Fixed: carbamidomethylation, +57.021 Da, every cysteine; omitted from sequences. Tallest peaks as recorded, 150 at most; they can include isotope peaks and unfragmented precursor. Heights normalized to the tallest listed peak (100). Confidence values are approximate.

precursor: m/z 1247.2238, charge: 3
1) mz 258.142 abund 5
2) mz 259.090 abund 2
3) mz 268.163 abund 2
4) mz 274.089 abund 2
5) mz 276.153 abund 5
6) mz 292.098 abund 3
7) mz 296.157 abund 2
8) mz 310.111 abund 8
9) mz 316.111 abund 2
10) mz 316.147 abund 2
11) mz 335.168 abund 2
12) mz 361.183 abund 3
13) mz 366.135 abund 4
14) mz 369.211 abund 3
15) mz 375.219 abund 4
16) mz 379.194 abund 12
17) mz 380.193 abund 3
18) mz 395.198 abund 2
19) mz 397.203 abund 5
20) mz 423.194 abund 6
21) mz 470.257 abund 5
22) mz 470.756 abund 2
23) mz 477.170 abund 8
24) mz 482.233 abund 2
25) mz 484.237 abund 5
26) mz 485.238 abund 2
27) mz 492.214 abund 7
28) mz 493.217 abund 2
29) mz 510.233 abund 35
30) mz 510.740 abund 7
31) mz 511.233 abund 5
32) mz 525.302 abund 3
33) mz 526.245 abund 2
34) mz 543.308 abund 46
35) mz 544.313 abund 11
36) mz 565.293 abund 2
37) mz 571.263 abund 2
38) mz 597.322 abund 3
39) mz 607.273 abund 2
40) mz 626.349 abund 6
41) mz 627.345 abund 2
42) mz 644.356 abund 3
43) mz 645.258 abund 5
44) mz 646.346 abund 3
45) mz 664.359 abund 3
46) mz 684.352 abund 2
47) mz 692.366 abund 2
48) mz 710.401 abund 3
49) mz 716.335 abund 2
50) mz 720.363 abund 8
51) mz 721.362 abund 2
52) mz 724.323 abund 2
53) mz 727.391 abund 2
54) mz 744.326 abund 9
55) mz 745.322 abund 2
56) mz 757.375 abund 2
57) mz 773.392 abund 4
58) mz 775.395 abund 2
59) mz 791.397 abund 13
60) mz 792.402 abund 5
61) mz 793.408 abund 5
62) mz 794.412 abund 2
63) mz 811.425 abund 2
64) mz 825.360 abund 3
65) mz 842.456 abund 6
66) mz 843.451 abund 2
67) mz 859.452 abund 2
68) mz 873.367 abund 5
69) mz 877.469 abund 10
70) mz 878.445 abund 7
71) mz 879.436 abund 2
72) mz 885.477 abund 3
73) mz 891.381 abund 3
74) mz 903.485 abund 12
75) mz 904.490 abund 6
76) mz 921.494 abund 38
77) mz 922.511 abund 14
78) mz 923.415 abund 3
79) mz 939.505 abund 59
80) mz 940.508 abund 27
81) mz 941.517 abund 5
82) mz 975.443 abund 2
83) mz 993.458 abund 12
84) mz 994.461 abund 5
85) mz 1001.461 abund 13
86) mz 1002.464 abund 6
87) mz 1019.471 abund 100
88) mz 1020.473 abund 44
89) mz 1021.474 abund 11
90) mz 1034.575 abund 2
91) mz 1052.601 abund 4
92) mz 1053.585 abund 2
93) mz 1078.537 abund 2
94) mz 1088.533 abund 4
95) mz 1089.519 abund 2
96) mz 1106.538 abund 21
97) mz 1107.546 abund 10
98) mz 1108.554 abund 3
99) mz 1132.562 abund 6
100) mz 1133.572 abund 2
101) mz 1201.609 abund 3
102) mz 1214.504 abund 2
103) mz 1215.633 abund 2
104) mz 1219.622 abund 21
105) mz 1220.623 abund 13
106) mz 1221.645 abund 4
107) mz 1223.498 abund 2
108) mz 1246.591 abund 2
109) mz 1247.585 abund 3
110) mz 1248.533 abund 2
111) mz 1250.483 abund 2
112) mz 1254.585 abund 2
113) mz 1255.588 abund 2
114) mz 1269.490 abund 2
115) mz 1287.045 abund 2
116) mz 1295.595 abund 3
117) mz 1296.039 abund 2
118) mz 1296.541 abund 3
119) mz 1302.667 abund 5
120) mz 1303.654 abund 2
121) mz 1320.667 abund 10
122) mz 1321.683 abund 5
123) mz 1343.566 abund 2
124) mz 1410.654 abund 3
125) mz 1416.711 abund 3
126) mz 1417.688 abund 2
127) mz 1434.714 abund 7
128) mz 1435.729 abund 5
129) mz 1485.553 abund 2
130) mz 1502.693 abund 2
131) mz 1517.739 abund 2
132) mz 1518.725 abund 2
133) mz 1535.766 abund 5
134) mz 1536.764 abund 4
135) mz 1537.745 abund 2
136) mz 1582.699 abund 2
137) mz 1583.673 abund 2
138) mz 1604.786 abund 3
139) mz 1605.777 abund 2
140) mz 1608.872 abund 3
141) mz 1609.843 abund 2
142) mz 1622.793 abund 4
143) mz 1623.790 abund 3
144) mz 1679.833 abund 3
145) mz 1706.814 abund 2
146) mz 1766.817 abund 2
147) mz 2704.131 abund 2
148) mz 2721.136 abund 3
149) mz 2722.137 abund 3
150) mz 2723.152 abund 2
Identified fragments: {"276.15": "y2", "375.22": "y3", "543.31": "y5", "644.36": "y6", "825.36": "y7", "1019.47": "y9", "1132.56": "y10", "1295.60": "y11", "1410.65": "y12", "1582.70": "y14", "310.11": "b3", "423.19": "b4", "510.23": "b5", "607.27": "b6", "720.36": "b7", "791.40": "b8", "878.45": "b9", "993.46": "b10", "1106.54": "b11", "1219.62": "b12", "1320.67": "b13", "1434.71": "b14", "1535.77": "b15", "1622.79": "b16", "1679.83": "b17", "1766.82": "b18", "2721.14": "b26", "258.14": "y2-H2O", "525.30": "y5-H2O", "626.35": "y6-H2O", "727.39": "y7-H3PO4", "921.49": "y9-H3PO4", "1001.46": "y9-H2O", "1034.58": "y10-H3PO4", "292.10": "b3-H2O", "492.21": "b5-H2O", "773.39": "b8-H2O", "975.44": "b10-H2O", "1088.53": "b11-H2O", "1201.61": "b12-H2O", "1302.67": "b13-H2O", "1416.71": "b14-H2O", "1417.69": "b14-NH3", "1517.74": "b15-H2O", "1518.73": "b15-NH3", "1604.79": "b16-H2O", "1214.50": "b24-NH3^2", "1296.04": "b25-NH3^2", "2704.13": "b26-NH3", "395.20": "a4", "482.23": "a5", "692.37": "a7", "1078.54": "a11", "268.16": "int. PAV", "316.15": "int. DLS", "369.21": "int. SPLA", "397.20": "int. PAVE", "477.17": "int. PPT[Phospho]T", "484.24": "int. PLASD", "597.32": "int. PLASDI", "645.26": "int. PPT[Phospho]TPA", "485.24": "int. PLASD+i", "493.22": "b5-H2O+i", "511.23": "b5+i", "544.31": "y5+i", "721.36": "b7+i", "792.40": "b8+i", "994.46": "b10+i", "1002.46": "y9-H2O+i", "1020.47": "y9+i", "1021.47": "y9+2i", "1107.55": "b11+i", "1108.55": "b11+2i", "1133.57": "y10+i", "1220.62": "b12+i", "1296.54": "b25-NH3^2+i", "1435.73": "b14+i", "1536.76": "b15+i", "1605.78": "b16-H2O+i", "1623.79": "b16+i", "2722.14": "b26+i", "2723.15": "b26+2i"}
Matches: {"GHDLSPLASDILTNTSGSM[Oxidation]DEGDDYLPPT[Phospho]TPAVEK": 0.35, "GHDLSPLASDILTNTSGSM[Oxidation]DEGDDYLPPTT[Phospho]PAVEK": 0.35, "GHDLSPLASDILTNTSGSM[Oxidation]DEGDDY[Phospho]LPPTTPAVEK": 0.25}
Localization is not certain.
Protein: Microtubule-associated protein 2 (Map2, P15146); Protein positions: 724-758; Protein's organism: Rattus norvegicus; Observed mass: 3738.650 Da

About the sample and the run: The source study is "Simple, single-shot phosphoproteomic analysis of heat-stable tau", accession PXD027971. Organisms in this study: Macaca mulatta and Rattus norvegicus. Protein digestion was performed with trypsin. MS instrument: Q Exactive.